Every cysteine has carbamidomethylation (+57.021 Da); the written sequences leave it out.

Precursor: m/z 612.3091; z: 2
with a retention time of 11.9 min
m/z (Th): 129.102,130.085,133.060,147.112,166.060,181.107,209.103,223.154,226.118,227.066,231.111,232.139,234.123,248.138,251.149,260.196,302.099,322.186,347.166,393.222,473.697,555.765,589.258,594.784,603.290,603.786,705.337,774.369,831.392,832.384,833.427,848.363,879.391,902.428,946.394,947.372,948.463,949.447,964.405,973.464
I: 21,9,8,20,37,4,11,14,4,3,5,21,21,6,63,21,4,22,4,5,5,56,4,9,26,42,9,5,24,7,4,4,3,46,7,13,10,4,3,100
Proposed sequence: IHAAGGQIEDGR
Certainty: 0.99
Also possible: none close
Mods: none
Molecular formula: C50H82N18O18
Theoretical neutral mass: 1222.6054 Da
Precursor error: -1.5 ppm
Backbone bonds with an ion: 7 of 11
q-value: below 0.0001
Protein's organism: Caenorhabditis elegans
Neutral mass: 1222.604 Da
Peak labels:
ion	m/z
y2	232.139
y3	347.166
y7	774.369
y8	831.392
y9	902.428
y10	973.464
y11++	555.765
b2	251.149
b3	322.186
b4	393.222
a2	223.154
int. HA-CO	181.107
int. HA	209.103
int. EDG	302.099

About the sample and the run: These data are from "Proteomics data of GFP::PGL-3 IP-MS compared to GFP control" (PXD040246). The sample derives from Caenorhabditis elegans. The sample: material: embryos; treatment: heat stress (26 °C); extract: GFP-Trap immunoprecipitation. Digestion protease: trypsin. How were the spectra acquired? On Orbitrap Exploris 480, using HCD.